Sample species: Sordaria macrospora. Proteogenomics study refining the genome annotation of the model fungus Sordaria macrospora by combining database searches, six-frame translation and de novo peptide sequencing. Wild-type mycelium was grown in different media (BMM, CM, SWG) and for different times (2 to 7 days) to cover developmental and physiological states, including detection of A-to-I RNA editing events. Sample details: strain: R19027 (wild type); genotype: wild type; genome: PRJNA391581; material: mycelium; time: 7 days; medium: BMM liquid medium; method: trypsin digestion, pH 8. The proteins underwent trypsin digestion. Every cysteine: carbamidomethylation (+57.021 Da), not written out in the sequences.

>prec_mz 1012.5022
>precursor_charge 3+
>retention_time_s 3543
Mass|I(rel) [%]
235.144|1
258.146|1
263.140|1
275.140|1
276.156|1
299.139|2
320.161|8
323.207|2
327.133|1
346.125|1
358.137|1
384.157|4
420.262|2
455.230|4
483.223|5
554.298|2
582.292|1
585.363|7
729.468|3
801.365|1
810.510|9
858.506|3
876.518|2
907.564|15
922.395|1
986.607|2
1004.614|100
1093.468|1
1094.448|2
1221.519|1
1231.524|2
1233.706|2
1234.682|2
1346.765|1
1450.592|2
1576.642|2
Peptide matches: {"VGYYVNNEYESEELINDPPPKPVIEK": "very likely, 90%"}
Chemical formula: C138H207N31O46
Calculated monoisotopic mass: 3034.4811 Da
Intensity explained: 90%
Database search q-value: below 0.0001
Protein match: Histone chaperone (asf1, A0A8S8ZT78)
Residues the ladder does not order: V1-Y3, N6-E10, S11-E13, I15-D17, P20-K21, P22-I24, E25-K26
Peaks accounted for: 1004.61 y(9); 907.56 y(8); 810.51 y(7); 320.16 b(3); 585.36 y(5); 483.22 b(4); 455.23 a(4); 384.16 internal GYY; 986.61 y(9)-H2O; 420.26 internal PPPK; 554.30 a(5); 1576.64 b(13); 323.21 internal PPK; 299.14 internal YY-CO; 1231.52 b(10); 235.14 internal YV-CO; 922.40 b(8)-NH3; 346.13 internal ESE; 582.29 b(5); 327.13 internal YY; 1346.77 y(12); 276.16 y(2); 358.14 internal NNE; 263.14 internal YV; 258.15 y(2)-H2O